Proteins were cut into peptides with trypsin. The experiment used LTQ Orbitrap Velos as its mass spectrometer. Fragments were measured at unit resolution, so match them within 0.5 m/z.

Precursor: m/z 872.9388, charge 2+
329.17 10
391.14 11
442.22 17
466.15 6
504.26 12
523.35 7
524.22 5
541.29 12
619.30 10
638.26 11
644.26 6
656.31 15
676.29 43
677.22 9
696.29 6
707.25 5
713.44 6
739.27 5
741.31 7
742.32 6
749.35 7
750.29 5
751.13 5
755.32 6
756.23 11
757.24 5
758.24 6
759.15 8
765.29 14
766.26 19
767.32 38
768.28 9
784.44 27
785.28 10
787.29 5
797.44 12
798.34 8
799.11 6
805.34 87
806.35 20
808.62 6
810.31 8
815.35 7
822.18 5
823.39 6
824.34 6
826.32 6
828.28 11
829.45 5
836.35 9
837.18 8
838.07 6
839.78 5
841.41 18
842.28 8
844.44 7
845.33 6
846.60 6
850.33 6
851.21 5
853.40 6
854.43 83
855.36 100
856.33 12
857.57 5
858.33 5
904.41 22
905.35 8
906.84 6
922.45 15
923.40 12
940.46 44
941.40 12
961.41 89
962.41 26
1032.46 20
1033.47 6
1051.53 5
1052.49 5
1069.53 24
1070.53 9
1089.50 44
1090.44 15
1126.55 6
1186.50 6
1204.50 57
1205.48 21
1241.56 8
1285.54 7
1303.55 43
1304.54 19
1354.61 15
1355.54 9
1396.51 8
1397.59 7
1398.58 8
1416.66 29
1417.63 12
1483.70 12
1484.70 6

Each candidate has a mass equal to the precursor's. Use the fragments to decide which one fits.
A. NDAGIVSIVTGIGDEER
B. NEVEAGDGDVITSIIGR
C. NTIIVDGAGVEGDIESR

NTIIVDGAGVEGDIESR, listed as C. The counts of b and y ions that match are 2 for A, 3 for B and 26 for C.

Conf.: high, 99%
Fragment annotation:
ion	m/z
b3+	329.17
y3+	391.14
b4+	442.22
y4+	504.26
b5-H2O+	523.35
b5+	541.29
y5+	619.30
b6-H2O+	638.26
b6+	656.31
y6+	676.29
y6+ 13C	677.22
b7-NH3+	696.29
b7+	713.44
y15++	765.29
b8-NH3+	767.32
b8-NH3+ 13C	768.28
b8+	784.44
b8+ 13C	785.28
y7-H2O+	787.29
y7+	805.34
y7+ 13C	806.35
b9-H2O+	823.39
b9-NH3+	824.34
b9+	841.41
b9+ 13C	842.28
y8+	904.41
y8+ 13C	905.35
b10-H2O+	922.45
b10+	940.46
b10+ 13C	941.40
y9+	961.41
y9+ 13C	962.41
y10+	1032.46
y10+ 13C	1033.47
b11-H2O+	1051.53
b11+	1069.53
b11+ 13C	1070.53
y11+	1089.50
y11+ 13C	1090.44
b12+	1126.55
y12-H2O+	1186.50
y12+	1204.50
y12+ 13C	1205.48
b13+	1241.56
y13-H2O+	1285.54
y13+	1303.55
y13+ 13C	1304.54
b14+	1354.61
b14+ 13C	1355.54
y14+	1416.66
y14+ 13C	1417.63
b15+	1483.70
b15+ 13C	1484.70